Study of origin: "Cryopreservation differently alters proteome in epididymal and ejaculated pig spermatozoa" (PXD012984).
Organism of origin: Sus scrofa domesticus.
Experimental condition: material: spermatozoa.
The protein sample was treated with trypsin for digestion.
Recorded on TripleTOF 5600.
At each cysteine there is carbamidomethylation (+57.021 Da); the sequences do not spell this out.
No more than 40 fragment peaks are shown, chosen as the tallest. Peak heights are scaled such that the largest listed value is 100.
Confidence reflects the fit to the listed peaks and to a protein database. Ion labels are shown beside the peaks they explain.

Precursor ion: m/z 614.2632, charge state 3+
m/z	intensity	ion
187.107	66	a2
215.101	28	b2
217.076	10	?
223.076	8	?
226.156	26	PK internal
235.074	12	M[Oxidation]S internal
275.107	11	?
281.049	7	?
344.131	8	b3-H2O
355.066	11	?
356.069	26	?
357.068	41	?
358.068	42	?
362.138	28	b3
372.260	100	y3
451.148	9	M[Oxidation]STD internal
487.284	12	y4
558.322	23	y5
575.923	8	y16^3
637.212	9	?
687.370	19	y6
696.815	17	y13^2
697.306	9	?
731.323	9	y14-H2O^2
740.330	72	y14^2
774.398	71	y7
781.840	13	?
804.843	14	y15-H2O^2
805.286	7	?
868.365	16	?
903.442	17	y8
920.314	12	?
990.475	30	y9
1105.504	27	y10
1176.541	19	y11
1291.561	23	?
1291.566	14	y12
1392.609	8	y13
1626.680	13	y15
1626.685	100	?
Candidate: DVM[Oxidation]STDADSESEADPKK
Chance of being right: 99%
Formula: C72H117N19O35S
Mass error: -0.1 ppm
Intensity explained: 65%
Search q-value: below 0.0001
Precursor neutral mass: 1839.768 Da
Stretches of unproven order: P15-K17